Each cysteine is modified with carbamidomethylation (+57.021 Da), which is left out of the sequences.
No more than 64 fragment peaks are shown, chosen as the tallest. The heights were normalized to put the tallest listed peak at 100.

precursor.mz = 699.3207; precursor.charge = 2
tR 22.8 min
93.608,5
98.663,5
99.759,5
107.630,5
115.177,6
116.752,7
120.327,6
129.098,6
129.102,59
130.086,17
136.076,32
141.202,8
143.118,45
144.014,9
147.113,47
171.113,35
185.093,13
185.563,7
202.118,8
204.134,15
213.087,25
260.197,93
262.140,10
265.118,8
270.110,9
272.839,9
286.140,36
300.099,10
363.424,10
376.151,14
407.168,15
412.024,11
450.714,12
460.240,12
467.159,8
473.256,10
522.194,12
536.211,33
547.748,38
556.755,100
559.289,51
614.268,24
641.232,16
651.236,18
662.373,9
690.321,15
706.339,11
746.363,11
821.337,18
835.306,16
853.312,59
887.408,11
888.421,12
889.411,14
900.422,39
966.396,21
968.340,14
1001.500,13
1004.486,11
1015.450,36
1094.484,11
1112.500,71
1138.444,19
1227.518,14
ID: VADPDGHEW[Oxidation]DLK (75%)
Measured neutral mass: 1396.627 Da
What each peak is: {"147.113": "y1", "260.197": "y2", "706.339": "y5", "900.422": "y7", "450.714": "y7++", "1015.450": "y8", "1112.500": "y9", "556.755": "y9++", "1227.518": "y10", "614.268": "y10++", "171.113": "b2", "286.140": "b3", "821.337": "b8", "1138.444": "b10", "129.102": "y1-H2O", "130.086": "y1-NH3", "559.289": "y4-H2O", "1094.484": "y9-H2O", "547.748": "y9-H2O++", "143.118": "a2", "690.321": "precursor-H2O++", "185.093": "internal DP-CO", "213.087": "internal DP", "270.110": "internal PDG", "407.168": "internal PDGH", "536.211": "internal PDGHE"}

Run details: The sample comes from Prevotella intermedia ATCC 25611 = DSM 20706. Sample conditions: strain: ATCC 25611. Protease for the digest: trypsin. What were the spectra measured on? Orbitrap Fusion Lumos.